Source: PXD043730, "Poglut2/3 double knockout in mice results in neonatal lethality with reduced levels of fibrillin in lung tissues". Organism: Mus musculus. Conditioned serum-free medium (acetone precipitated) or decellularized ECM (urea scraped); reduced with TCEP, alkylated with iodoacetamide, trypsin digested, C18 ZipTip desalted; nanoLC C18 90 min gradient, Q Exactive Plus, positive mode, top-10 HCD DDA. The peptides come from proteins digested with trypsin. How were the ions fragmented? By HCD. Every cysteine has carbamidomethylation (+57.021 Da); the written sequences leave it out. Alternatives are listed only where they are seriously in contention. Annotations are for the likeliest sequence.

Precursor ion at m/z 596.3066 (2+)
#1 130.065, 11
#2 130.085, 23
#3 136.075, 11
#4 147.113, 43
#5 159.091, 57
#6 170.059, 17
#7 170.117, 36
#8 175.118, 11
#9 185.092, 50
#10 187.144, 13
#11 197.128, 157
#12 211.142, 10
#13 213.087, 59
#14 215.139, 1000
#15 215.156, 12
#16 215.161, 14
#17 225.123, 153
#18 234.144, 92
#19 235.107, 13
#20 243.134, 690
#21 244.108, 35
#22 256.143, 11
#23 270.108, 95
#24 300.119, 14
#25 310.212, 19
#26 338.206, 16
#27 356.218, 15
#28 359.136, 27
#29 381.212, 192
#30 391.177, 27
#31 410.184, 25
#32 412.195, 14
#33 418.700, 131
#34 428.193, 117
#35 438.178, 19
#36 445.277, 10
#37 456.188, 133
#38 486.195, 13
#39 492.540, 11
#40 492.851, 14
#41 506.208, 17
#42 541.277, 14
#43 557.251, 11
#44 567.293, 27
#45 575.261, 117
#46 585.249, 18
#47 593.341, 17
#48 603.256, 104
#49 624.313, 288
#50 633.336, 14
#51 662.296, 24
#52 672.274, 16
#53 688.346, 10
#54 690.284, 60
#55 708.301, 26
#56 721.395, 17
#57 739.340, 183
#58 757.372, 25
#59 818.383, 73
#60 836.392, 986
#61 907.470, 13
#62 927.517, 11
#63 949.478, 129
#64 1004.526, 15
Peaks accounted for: 175.118 y1 +R, 836.392 y7, 418.700 y7^2, 949.478 y8 +L, 243.134 b2 +EL, 356.218 b3 +L, 818.383 y7-18, 410.184 y7-17^2, 225.123 b2-18, 338.206 b3-18, 215.139 a2
Best match: ELLM[Oxidation]DKEAAR, probability 0.75; alternatively anything else, probability 0.25